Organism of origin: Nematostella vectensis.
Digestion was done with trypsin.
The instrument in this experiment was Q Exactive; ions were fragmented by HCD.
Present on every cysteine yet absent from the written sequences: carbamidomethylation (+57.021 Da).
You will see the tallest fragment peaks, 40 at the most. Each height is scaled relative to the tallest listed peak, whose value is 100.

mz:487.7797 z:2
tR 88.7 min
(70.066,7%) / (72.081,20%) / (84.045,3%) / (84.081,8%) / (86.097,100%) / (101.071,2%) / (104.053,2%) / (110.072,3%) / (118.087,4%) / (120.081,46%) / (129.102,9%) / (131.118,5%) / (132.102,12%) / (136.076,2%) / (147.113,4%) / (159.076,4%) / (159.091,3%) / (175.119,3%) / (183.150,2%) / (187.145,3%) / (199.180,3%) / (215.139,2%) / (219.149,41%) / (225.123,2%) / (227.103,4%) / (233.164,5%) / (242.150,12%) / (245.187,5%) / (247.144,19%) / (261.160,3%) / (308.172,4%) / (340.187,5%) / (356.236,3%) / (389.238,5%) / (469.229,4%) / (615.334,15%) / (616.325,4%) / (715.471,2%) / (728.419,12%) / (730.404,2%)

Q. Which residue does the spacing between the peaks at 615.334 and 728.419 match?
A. Measured gap 113.085 versus residue mass 113.084: a match to leucine or isoleucine (L/I).

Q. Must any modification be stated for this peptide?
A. No modifications to list.

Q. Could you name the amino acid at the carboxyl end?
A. Lysine, written K.

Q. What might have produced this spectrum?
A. FVLPELEK, 0.98

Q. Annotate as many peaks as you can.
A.
immonium P: 70.066
immonium V: 72.081
immonium E-H2O: 84.045
immonium K-NH3: 84.081
immonium L/I: 86.097
immonium F: 120.081
y1-H2O+: 129.102
y1+: 147.113
a2+: 219.149
internal-PE: 227.103
b2+: 247.144
y5++: 308.172
internal-LPE: 340.187
y3+: 389.238
internal-PELE: 469.229
y5+: 615.334
y6+: 728.419

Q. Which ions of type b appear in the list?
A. b2.

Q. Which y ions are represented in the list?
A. y1, y3, y5 and y6.

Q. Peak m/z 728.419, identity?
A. m/z 728.419: y6+, the last 6 residues (LPELEK), charge 1+.

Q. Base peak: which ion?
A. That's immonium L/I at m/z 86.097, in other words the immonium ion of leucine or isoleucine.